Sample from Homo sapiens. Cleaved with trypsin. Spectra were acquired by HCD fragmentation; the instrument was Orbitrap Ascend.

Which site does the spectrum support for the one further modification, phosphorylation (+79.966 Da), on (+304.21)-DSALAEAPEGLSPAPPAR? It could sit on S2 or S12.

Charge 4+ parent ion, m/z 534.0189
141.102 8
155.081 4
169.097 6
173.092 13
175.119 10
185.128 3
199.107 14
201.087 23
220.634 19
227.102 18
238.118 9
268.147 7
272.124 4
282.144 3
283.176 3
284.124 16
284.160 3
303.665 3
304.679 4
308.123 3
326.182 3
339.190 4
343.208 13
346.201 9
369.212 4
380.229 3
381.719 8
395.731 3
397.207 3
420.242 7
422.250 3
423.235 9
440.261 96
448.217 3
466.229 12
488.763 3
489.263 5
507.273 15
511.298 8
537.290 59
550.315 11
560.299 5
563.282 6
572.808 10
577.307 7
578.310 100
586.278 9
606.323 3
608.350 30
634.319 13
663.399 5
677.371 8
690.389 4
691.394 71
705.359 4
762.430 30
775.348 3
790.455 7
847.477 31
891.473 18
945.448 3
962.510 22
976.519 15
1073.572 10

Localized to S12: (+304.21)-DSALAEAPEGLS(+79.97)PAPPAR. With the modification on S12 there is a fit to b3+ at 578.310, b4+ at 691.394 and b5+ at 762.430; with it on S2 there is not.

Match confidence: confident, 99%
Labelled peaks:
- 141.10: int. AP-CO
- 169.10: int. AP
- 173.09: int. AE-CO
- 175.12: y1+
- 185.13: int. AL
- 199.11: int. PE-CO
- 201.09: int. AE
- 220.63: y4++
- 227.10: int. PE
- 272.12: int. AEA
- 284.12: int. PEG
- 304.68: y6++
- 326.18: y3-NH3+
- 339.19: y7-H3PO4++
- 343.21: y3+
- 395.73: y8-H3PO4++
- 397.21: int. PEGL
- 420.24: b1+
- 422.25: y4-H2O+
- 423.24: y4-NH3+
- 440.26: y4+
- 488.76: y10-H3PO4++
- 489.26: b2-H2O+
- 507.27: b2+
- 511.30: y5+
- 537.29: y11-H3PO4++
- 550.32: a3+
- 560.30: b3-H2O+
- 572.81: y12-H3PO4++
- 578.31: b3+
- 586.28: y11++
- 608.35: y6+
- 663.40: a4+
- 677.37: y7-H3PO4+
- 691.39: b4+
- 762.43: b5+
- 775.35: y7+
- 790.46: y8-H3PO4+
- 847.48: y9-H3PO4+
- 891.47: b6+
- 945.45: y9+
- 962.51: b7+
- 976.52: y10-H3PO4+
- 1073.57: y11-H3PO4+